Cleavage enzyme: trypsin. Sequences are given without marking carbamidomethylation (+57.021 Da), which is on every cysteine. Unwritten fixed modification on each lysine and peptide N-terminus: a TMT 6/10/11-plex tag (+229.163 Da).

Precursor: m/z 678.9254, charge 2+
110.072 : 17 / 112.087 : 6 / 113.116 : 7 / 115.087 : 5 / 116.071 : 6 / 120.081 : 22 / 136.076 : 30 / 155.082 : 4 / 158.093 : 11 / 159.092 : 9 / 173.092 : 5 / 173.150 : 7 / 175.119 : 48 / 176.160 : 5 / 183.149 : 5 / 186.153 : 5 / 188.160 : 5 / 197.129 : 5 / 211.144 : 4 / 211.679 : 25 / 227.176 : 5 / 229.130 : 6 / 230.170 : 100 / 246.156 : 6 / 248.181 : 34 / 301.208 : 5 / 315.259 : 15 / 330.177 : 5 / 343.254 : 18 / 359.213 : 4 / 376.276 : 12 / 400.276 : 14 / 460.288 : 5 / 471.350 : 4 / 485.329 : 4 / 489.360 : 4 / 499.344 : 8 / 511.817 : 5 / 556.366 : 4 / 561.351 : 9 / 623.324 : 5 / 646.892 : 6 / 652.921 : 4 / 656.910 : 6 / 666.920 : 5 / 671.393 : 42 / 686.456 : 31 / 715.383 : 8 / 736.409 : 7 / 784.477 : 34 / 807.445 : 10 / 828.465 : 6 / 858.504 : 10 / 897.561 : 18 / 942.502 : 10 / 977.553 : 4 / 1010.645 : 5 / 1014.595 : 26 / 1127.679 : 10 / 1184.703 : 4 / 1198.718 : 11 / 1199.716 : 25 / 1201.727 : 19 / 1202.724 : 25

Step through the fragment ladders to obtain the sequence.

Taking the precursor at m/z 678.9254 with its charge of 2+, we get a neutral mass of 1355.836 Da.

Take water plus a proton (19.018) as the start and read the y series from the C-terminus:
y1 175.119: +156.101 = R
y2 246.156: +71.037 = A
y4 460.288: +214.132 = possibly L/I + T (order not shown)
y6 686.456: +226.168 = tentatively L/I + L/I
y8 858.504: +172.048 = possibly D + G (order not shown)
y 1014.595: +156.091 = possibly R, or G + V (order not shown)
Subtracting the last y ion from MH+: 342.25 = L/I with the terminal +229.16

Series: b; read from: N-terminus; start: a proton (1.007):
b1 343.254: +342.247 = L/I with the terminal +229.16
b2 400.276: +57.022 = G
b3 499.344: +99.068 = V
b4 556.366: +57.022 = G
b5 671.393: +115.027 = D
b6 784.477: +113.084 = L/I
b7 897.561: +113.084 = L/I
b8 1010.645: +113.084 = L/I
From the last b ion up to MH+ less water: 328.19 = a gap, left open

Given the precursor mass, the b ion at 1010.645 and the y ion at 246.156 break bonds that are 101.05 apart: T

The matching peptide is LGVGDLILTAR; 1355.834 Da is its calculated mass. The masses do not tell L from I, so that choice is not read from the ladders.

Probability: 99%
Fragment ions: 230.17 is whole tag; 175.12 is y1; 671.39 is b5; 784.48 is b6; 686.46 is y6; 1014.60 is y10; 897.56 is b7; 343.25 is b1; 315.26 is a1; 400.28 is b2; 158.09 is y1-17; 858.50 is y8; 499.34 is b3; 229.13 is y2-17; 112.09 is R-17 immonium; 246.16 is y2; 330.18 is y3-17; 460.29 is y4; 1010.65 is b8; 471.35 is a3; 556.37 is b4